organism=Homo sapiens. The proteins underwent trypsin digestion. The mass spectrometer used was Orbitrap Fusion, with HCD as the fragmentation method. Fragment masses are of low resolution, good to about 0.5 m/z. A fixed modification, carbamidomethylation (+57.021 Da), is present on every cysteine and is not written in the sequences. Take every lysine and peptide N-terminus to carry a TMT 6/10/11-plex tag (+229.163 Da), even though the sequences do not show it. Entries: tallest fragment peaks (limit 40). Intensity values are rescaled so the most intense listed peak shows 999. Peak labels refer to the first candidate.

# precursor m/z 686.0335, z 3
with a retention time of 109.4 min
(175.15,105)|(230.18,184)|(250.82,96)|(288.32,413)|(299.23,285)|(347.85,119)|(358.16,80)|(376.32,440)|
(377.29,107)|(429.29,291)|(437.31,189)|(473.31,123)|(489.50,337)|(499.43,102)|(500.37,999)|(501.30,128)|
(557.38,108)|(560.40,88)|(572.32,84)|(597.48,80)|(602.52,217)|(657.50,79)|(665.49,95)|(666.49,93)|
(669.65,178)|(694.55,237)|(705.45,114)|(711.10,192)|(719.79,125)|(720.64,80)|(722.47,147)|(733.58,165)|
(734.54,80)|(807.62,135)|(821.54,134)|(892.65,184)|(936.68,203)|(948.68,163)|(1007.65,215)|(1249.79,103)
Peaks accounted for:
175.15,y1
288.32,y2
722.47,y5
821.54,y6
892.65,y7
1007.65,y8
1249.79,y10
429.29,b2
500.37,b3
250.82,b3^2+
597.48,b4
694.55,b5
347.85,b5^2+
807.62,b6
936.68,b7
705.45,y5-NH3
501.30,b3 iso1
Proposed peptide: QAAPPIELDAVW(+3.99)EDIR
Estimated confidence: probable
Next best: none
Calculated monoisotopic mass: 2055.0840 Da
Precursor mass error: -2.6 ppm
Source protein: Pre-mRNA-processing factor 40 homolog A (PRPF40A, O75400)
Organism: Homo sapiens
Order not fixed by the main ion series: Q1-A2, W12-D14